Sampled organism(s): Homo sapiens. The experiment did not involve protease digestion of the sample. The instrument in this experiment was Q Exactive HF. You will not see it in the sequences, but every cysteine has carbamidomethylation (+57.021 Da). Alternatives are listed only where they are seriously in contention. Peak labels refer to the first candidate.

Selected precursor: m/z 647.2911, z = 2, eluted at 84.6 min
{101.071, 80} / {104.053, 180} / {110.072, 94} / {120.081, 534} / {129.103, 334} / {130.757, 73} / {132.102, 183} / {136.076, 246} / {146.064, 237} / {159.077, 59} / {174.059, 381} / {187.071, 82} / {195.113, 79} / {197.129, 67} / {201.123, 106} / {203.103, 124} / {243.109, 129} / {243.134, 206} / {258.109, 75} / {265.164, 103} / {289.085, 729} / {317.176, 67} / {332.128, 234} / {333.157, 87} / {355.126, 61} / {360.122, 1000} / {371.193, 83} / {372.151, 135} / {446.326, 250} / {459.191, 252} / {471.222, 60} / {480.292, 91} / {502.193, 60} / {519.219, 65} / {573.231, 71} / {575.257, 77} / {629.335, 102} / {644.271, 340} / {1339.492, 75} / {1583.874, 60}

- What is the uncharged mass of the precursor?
  By the relation M = (m/z − 1.00728) × 2, M is 1292.568 Da.

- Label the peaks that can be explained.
  b3 at 360.122, b2 at 289.085, imm(F) at 120.081, b1 at 174.059, b6 at 644.271, b4 at 459.191, a1 at 146.064, a3 at 332.128, y2-H2O at 243.134, y1 at 132.102, imm(M) at 104.053, NQE internal at 372.151, NQ internal at 243.109, NAF internal at 333.157, y3-H2O at 371.193, DA internal at 187.071, imm(Q) at 101.071, QE internal at 258.109, b5 at 573.231, FNQE internal at 519.219, DA-CO internal at 159.077

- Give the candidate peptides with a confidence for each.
  [+42.0106]-MDAVNAFNQEL, probability 99%

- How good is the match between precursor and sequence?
  The m/z should be 647.2926 in theory, so the error is -2.4 ppm.

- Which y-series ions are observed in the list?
  y1.

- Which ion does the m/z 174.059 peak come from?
  The ion b1 gives the peak at m/z 174.059; it corresponds to the first residue (M), charge 1+.

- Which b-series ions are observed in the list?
  b1, b2, b3, b4, b5 and b6.